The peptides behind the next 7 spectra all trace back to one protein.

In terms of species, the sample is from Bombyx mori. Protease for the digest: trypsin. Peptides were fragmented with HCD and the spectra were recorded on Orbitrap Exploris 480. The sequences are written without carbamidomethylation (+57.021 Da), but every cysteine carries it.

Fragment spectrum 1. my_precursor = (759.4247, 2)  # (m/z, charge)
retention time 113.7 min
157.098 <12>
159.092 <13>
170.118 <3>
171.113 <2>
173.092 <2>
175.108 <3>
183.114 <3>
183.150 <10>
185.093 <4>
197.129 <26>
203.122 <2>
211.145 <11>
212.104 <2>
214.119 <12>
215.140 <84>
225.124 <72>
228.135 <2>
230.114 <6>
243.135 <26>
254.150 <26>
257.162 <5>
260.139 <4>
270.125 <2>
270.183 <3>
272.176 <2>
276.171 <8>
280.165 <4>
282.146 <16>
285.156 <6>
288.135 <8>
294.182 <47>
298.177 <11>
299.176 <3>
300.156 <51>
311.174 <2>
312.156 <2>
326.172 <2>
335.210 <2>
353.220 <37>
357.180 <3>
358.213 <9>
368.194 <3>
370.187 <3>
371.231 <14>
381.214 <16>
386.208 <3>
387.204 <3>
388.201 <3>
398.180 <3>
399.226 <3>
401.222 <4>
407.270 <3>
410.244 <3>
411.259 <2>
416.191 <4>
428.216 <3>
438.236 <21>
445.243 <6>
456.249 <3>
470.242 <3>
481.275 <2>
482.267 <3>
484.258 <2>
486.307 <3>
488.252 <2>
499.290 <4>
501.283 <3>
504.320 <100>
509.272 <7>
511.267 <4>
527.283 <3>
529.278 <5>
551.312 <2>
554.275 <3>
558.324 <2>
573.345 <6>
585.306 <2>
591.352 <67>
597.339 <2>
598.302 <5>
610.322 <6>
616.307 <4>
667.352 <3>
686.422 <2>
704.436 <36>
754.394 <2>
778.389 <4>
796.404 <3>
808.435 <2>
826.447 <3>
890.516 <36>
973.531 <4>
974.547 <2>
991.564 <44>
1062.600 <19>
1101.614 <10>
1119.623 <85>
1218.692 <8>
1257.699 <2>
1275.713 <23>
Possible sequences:
1) ELGVGATWLSPIFK - confident, 99%
Identified fragments: 157.098 [int GV] | 159.092 [imm(W)] | 171.113 [int LG] | 173.092 [int AT] | 183.150 [int PI-CO] | 185.093 [int SP] | 211.145 [int PI] | 212.104 [int GAT-H2O] | 214.119 [int GVG] | 215.140 [a_2+] | 225.124 [b_2-H2O+] | 228.135 [int VGA] | 230.114 [int GAT] | 243.135 [b_2+] | 260.139 [int TW-CO] | 270.125 [int TW-H2O] | 270.183 [int LGV] | 276.171 [y_2-H2O+] | 280.165 [int LSP-H2O] | 282.146 [b_3-H2O+] | 285.156 [int GVGA] | 288.135 [int TW] | 294.182 [y_2+] | 298.177 [int LSP] | 300.156 [b_3+] | 358.213 [int PIF] | 371.231 [a_4+] | 381.214 [b_4-H2O+] | 387.204 [int WLS] | 399.226 [b_4+] | 401.222 [int TWL] | 407.270 [y_3+] | 411.259 [int LSPI] | 416.191 [int GATW] | 438.236 [b_5-H2O+] | 445.243 [int SPIF] | 456.249 [b_5+] | 484.258 [int WLSP] | 486.307 [y_4-H2O+] | 488.252 [int TWLS] | 499.290 [a_6+] | 504.320 [y_4+] | 509.272 [b_6-H2O+] | 527.283 [b_6+] | 551.312 [y_10-H2O++] | 573.345 [y_5-H2O+] | 591.352 [y_5+] | 610.322 [b_7-H2O+] | 686.422 [y_6-H2O+] | 704.436 [y_6+] | 796.404 [b_8-H2O+] | 890.516 [y_7+] | 974.547 [y_8-NH3+] | 991.564 [y_8+] | 1062.600 [y_9+] | 1101.614 [y_10-H2O+] | 1119.623 [y_10+] | 1218.692 [y_11+] | 1257.699 [y_12-H2O+] | 1275.713 [y_12+]

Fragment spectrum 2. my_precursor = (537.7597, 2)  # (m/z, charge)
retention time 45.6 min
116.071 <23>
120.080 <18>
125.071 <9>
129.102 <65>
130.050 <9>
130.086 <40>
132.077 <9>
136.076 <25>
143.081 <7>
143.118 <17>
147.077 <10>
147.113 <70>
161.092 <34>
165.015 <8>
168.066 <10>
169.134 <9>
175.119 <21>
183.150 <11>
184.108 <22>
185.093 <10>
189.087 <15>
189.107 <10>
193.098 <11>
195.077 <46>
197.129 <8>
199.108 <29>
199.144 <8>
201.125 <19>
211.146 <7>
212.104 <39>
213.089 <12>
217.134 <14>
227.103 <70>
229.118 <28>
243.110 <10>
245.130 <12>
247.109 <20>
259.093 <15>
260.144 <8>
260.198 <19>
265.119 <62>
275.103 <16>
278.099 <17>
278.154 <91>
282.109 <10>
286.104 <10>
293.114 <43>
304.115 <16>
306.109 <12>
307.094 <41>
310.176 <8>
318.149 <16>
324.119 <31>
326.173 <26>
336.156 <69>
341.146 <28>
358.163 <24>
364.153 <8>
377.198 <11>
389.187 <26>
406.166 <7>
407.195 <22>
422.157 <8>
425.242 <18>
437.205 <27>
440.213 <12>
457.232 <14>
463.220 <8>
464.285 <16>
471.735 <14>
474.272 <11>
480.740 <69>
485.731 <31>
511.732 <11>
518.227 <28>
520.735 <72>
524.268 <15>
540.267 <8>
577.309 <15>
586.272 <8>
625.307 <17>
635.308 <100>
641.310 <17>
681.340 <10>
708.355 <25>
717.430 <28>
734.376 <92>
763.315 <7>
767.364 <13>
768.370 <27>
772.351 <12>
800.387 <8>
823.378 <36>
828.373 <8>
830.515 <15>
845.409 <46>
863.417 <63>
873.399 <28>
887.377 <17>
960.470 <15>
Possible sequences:
1) NPEVVEEMK - confident, 99%
Identified fragments: 129.102 [y_1-H2O+] | 130.086 [y_1-NH3+] | 147.113 [y_1+] | 184.108 [a_2+] | 195.077 [b_2-NH3+] | 212.104 [b_2+] | 260.144 [y_2-H2O+] | 278.154 [y_2+] | 324.119 [b_3-NH3+] | 326.173 [int PEV] | 341.146 [b_3+] | 358.163 [int VEE] | 389.187 [y_3-H2O+] | 407.195 [y_3+] | 425.242 [int PEVV] | 440.213 [b_4+] | 457.232 [int EVVE] | 471.735 [y_8-H2O++] | 480.740 [y_8++] | 518.227 [y_4-H2O+] | 635.308 [y_5+] | 734.376 [y_6+] | 845.409 [y_7-H2O+] | 863.417 [y_7+] | 960.470 [y_8+]
Likely interfering peptide: TSDM[Oxidation]TFMAR [z=2] - 175.119 [y_1+] | 189.087 [b_2+] | 304.115 [b_3+] | 377.198 [y_3+] | 524.268 [y_4+] | 772.351 [y_6+] | 887.377 [y_7+]

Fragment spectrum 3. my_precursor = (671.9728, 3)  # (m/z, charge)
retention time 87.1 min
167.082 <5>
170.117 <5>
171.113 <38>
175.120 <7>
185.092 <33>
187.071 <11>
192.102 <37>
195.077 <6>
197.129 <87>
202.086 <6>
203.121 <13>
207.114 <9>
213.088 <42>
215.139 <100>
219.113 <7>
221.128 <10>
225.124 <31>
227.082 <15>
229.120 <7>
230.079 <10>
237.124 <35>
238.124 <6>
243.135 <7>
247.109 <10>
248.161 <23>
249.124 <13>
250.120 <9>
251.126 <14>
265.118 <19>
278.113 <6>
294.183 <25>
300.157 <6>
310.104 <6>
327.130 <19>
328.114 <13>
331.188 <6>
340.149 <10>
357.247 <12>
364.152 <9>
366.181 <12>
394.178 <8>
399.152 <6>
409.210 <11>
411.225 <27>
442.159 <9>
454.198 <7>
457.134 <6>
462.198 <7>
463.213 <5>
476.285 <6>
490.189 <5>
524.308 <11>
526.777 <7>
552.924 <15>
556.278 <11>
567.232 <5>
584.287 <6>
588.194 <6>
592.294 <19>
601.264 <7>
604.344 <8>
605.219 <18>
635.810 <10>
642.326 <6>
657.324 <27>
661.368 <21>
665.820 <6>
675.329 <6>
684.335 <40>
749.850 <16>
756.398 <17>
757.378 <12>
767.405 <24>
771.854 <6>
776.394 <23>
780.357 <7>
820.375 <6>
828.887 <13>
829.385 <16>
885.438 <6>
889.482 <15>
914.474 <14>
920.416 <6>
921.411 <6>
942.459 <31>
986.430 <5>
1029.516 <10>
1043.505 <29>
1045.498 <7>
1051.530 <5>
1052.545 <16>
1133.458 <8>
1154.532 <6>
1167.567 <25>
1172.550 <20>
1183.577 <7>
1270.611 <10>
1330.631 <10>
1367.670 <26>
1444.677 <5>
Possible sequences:
1) EIDPDNYDYLDHIYTK - confident, 99%
Identified fragments: 215.139 [a_2+] | 225.124 [b_2-H2O+] | 243.135 [b_2+] | 248.161 [y_2+] | 327.130 [int PDN] | 328.114 [int DPD] | 331.188 [y_5++] | 340.149 [b_3-H2O+] | 366.181 [int LDH] | 411.225 [y_3+] | 442.159 [int YDY] | 524.308 [y_4+] | 526.777 [y_8++] | 552.924 [y_13+++] | 584.287 [y_9++] | 605.219 [int PDNYD] | 661.368 [y_5+] | 665.820 [y_10++] | 776.394 [y_6+] | 780.357 [y_12++] | 820.375 [y_13-NH3++] | 828.887 [y_13++] | 829.385 [y_13++ iso1] | 889.482 [y_7+] | 1052.545 [y_8+] | 1167.567 [y_9+] | 1330.631 [y_10+] | 1444.677 [y_11+]
Likely interfering peptide: GIETGEVTFDFK [z=2] - 171.113 [b_2+] | 294.183 [y_2+] | 300.157 [b_3+] | 409.210 [y_3+] | 556.278 [y_4+] | 657.324 [y_5+] | 756.398 [y_6+] | 885.438 [y_7+] | 942.459 [y_8+] | 1043.505 [y_9+] | 1172.550 [y_10+]

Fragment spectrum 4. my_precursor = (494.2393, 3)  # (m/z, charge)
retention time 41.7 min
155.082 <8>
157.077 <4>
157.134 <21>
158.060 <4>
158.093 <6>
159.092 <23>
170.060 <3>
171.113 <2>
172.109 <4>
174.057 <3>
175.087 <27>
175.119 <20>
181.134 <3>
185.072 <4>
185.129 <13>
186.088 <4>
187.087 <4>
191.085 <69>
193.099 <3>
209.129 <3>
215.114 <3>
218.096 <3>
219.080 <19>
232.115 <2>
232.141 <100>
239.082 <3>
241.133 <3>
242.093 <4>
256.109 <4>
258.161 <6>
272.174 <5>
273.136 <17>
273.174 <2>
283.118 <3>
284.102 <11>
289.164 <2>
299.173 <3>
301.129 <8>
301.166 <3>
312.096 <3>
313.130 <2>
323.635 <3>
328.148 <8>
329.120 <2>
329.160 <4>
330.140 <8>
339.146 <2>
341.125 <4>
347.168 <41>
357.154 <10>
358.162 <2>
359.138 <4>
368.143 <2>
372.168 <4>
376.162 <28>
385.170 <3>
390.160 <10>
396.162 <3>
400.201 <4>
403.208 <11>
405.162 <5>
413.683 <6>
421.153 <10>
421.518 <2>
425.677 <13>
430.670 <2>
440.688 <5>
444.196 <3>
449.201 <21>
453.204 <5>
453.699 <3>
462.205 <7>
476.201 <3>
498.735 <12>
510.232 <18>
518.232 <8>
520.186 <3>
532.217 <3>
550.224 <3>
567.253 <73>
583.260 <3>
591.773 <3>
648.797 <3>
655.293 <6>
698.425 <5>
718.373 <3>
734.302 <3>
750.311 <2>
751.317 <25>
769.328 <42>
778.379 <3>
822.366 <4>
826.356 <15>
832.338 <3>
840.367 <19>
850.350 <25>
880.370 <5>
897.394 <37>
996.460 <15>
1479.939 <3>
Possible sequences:
1) LANWVAGNHDNNR - confident, 99%
Identified fragments: 157.134 [a_2+] | 158.093 [y_1-NH3+] | 159.092 [imm(W)] | 175.119 [y_1+] | 185.129 [b_2+] | 289.164 [y_2+] | 299.173 [b_3+] | 328.148 [y_5++] | 372.168 [int ANW] | 376.162 [y_6-H2O++] | 385.170 [y_6++] | 400.201 [int NWV] | 403.208 [y_3+] | 405.162 [y_7-NH3++] | 413.683 [y_7++] | 440.688 [y_8-NH3++] | 449.201 [y_8++] | 498.735 [y_9++] | 518.232 [y_4+] | 583.260 [y_10-NH3++] | 591.773 [y_10++] | 648.797 [y_11++] | 655.293 [y_5+] | 751.317 [y_6-H2O+] | 769.328 [y_6+] | 826.356 [y_7+] | 880.370 [y_8-NH3+] | 897.394 [y_8+] | 996.460 [y_9+]

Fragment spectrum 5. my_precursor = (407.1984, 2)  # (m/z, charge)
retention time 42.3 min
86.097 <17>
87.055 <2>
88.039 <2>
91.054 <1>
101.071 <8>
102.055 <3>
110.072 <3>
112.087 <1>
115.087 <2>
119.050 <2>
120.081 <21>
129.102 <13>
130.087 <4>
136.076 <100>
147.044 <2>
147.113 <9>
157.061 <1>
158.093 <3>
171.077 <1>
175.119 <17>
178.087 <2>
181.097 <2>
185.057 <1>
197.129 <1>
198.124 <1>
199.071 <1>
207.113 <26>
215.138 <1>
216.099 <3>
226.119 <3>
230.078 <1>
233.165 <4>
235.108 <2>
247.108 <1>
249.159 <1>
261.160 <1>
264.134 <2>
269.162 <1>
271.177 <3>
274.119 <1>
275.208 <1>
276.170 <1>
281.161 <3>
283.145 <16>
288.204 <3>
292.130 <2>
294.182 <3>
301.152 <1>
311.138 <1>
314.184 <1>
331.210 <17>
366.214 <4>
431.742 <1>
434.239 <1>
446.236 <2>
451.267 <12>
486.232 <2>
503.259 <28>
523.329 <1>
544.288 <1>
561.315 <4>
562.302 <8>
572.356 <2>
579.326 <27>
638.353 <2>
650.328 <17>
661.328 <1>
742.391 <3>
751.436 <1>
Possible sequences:
1) YFGDGVR - confident, 98%
Identified fragments: 88.039 [imm(D)] | 112.087 [imm(R-NH3)] | 120.081 [imm(F)] | 136.076 [imm(Y)] | 158.093 [y_1-NH3+] | 175.119 [y_1+] | 230.078 [int GDG] | 283.145 [a_2+] | 311.138 [b_2+] | 314.184 [y_3-NH3+] | 331.210 [y_3+] | 446.236 [y_4+] | 486.232 [y_5-NH3+] | 503.259 [y_5+] | 650.328 [y_6+]

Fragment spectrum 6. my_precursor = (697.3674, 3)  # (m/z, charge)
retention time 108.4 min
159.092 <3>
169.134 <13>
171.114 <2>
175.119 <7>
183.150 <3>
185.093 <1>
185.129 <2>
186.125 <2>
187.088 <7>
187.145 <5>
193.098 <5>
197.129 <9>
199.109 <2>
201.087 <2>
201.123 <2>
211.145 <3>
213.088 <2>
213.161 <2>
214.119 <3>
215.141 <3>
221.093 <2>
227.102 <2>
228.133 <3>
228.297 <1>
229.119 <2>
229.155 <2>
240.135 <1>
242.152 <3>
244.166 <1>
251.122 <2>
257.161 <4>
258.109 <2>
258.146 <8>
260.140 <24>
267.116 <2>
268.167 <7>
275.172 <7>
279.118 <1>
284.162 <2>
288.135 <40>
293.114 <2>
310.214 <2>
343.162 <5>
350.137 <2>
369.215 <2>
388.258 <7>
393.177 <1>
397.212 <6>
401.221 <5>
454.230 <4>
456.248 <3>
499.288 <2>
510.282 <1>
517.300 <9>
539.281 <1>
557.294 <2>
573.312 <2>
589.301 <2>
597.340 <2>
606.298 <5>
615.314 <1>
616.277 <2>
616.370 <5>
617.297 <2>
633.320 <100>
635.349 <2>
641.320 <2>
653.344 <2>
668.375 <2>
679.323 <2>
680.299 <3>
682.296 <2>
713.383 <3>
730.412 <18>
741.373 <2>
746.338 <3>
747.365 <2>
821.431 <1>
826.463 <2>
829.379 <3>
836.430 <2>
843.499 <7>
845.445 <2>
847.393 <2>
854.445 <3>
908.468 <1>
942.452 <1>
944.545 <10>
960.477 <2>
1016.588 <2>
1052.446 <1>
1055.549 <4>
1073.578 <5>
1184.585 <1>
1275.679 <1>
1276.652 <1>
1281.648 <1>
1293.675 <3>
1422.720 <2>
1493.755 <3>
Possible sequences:
1) TWLPVAEGYETLNVEIQK - confident, 99%
Identified fragments: 159.092 [imm(W)] | 257.161 [y_2-H2O+] | 258.109 [int AEG] | 258.146 [y_2-NH3+] | 260.140 [a_2+] | 268.167 [int PVA] | 275.172 [y_2+] | 288.135 [b_2+] | 310.214 [int LPV] | 343.162 [int NVE] | 350.137 [int EGY] | 388.258 [y_3+] | 397.212 [int PVAE] | 401.221 [b_3+] | 454.230 [int PVAEG] | 456.248 [int LNVE] | 499.288 [y_4-H2O+] | 517.300 [y_4+] | 597.340 [b_5+] | 616.370 [y_5+] | 617.297 [int PVAEGY] | 668.375 [b_6+] | 713.383 [y_6-NH3+] | 730.412 [y_6+] | 826.463 [y_7-NH3+] | 836.430 [b_8-H2O+] | 843.499 [y_7+] | 845.445 [y_15++] | 854.445 [b_8+] | 944.545 [y_8+] | 1073.578 [y_9+] | 1275.679 [y_11-H2O+] | 1276.652 [y_11-NH3+] | 1293.675 [y_11+] | 1422.720 [y_12+] | 1493.755 [y_13+]

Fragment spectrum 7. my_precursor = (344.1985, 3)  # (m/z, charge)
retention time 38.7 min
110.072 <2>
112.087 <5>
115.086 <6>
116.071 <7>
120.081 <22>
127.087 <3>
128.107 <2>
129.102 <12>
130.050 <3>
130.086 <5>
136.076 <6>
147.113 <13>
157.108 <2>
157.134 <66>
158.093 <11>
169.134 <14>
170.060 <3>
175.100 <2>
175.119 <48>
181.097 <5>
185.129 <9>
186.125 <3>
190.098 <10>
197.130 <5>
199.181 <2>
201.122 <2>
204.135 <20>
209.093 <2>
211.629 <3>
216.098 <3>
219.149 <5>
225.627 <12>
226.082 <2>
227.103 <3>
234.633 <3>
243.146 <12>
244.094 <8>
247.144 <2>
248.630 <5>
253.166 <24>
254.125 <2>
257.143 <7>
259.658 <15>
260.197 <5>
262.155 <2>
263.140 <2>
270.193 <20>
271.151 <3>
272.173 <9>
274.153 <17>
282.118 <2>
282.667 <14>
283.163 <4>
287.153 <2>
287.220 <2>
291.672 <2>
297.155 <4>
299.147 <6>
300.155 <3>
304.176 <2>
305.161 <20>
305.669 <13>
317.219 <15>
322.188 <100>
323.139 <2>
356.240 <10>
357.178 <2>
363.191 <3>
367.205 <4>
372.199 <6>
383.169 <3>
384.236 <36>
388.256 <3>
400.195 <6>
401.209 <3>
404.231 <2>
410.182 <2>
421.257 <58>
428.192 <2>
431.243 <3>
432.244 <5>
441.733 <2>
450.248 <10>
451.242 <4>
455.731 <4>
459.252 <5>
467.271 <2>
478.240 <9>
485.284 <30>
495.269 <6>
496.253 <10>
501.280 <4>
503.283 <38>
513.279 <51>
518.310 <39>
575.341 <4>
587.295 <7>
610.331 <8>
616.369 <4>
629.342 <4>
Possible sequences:
1) LRNEPVFR - confident, 99%
Identified fragments: 112.087 [imm(R-NH3)] | 120.081 [imm(F)] | 127.087 [b_2-NH3++] | 157.108 [y_1-H2O+] | 158.093 [y_1-NH3+] | 169.134 [int PV-CO] | 175.119 [y_1+] | 197.130 [int PV] | 209.093 [int EP-H2O] | 216.098 [int NE-CO] | 219.149 [int VF-CO] | 226.082 [int NE-H2O] | 227.103 [int EP] | 244.094 [int NE] | 247.144 [int VF] | 248.630 [b_4-NH3++] | 253.166 [b_2-NH3+] | 257.143 [b_4++] | 259.658 [y_4++] | 270.193 [b_2+] | 271.151 [int RN] | 297.155 [b_5-NH3++] | 304.176 [y_2-H2O+] | 305.161 [y_2-NH3+] | 305.669 [b_5++] | 322.188 [y_2+] | 356.240 [a_3+] | 367.205 [b_3-NH3+] | 372.199 [y_6-H2O++] | 384.236 [b_3+] | 400.195 [int RNE] | 404.231 [y_3-NH3+] | 421.257 [y_3+] | 450.248 [y_7-H2O++] | 459.252 [y_7++] | 485.284 [a_4+] | 495.269 [b_4-H2O+] | 496.253 [b_4-NH3+] | 501.280 [y_4-NH3+] | 513.279 [b_4+] | 518.310 [y_4+] | 610.331 [b_5+] | 629.342 [y_5-H2O+]

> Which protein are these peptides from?
alpha-glucosidase (BmMal2, D8KY55).

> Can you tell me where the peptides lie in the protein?
ELGVGATWLSPIFK (64-77), NPEVVEEMK (200-208), EIDPDNYDYLDHIYTK (252-267), YFGDGVR (310-316), LANWVAGNHDNNR (356-368), TWLPVAEGYETLNVEIQK (454-471), LRNEPVFR (487-494).

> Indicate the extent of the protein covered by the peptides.
85 of 583 residues covered (15%).